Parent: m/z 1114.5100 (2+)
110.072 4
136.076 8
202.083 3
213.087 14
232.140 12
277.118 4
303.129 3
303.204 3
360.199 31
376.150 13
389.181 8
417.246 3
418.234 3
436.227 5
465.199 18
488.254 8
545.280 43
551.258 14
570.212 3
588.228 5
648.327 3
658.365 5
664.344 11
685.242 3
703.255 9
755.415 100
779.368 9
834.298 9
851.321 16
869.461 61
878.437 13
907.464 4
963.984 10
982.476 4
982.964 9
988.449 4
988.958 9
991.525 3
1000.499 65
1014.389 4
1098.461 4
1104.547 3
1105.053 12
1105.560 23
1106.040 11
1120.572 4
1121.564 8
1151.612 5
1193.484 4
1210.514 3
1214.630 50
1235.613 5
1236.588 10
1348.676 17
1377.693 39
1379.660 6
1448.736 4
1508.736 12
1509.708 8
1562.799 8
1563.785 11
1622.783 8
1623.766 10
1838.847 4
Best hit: STNSSENMYTIMNPIGQGAGR (confidence 99%)
Mods: none | Calculated mass: 2226.9998 Da | Explained intensity: 60% | Bond coverage: 14 of 20 | Order not fixed by the main ion series: S1-N3, S5-E6, T10-I11, G18-A19, G20-R21
Identified fragments: 755.415 y8; 1000.499 y10; 869.461 y9; 1214.630 y12; 545.280 y6; 1377.693 y13; 360.199 y4; 851.321 b8; 232.140 y2; 1508.736 y14; 834.298 b8-NH3; 703.255 b7-NH3; 136.076 Imm-Y; 1622.783 y15; 488.254 y5; 588.228 b6-H2O; 658.365 y7; 1014.389 b9; 1838.847 y17; 303.129 b3; 202.083 int(NS); 1210.514 b11-H2O

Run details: The biological material was derived from Homo sapiens. Acquired with HCD fragmentation.